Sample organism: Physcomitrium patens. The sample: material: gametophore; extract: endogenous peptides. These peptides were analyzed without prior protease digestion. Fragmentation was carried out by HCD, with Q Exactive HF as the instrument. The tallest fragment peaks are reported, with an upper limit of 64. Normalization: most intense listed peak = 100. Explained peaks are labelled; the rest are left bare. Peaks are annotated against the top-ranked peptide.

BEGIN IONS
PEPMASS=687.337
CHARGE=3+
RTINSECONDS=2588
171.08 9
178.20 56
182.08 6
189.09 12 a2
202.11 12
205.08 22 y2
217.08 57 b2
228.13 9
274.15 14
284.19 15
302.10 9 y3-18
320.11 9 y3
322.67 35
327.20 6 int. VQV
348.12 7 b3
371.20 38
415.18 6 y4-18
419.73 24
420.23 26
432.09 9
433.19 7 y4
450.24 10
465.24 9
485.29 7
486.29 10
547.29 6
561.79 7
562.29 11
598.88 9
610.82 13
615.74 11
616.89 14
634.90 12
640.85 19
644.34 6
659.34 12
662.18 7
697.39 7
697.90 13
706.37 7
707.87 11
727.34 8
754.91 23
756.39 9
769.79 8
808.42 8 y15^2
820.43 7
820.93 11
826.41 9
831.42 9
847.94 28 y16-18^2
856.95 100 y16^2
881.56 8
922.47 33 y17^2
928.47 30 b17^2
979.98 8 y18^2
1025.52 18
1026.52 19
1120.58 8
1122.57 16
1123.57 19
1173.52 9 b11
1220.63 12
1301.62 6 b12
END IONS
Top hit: TDMPGVRSDDVKVQVIDGE
Certainty: very strong
Formula: C85H142N24O33S; Monoisotopic mass: 2058.9892 Da; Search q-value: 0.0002; From protein: SHSP domain-containing protein (LOC112296068, A0A2K1IZB6); Location: 62-80; Taxon: Physcomitrium patens; Neutral mass: 2058.989 Da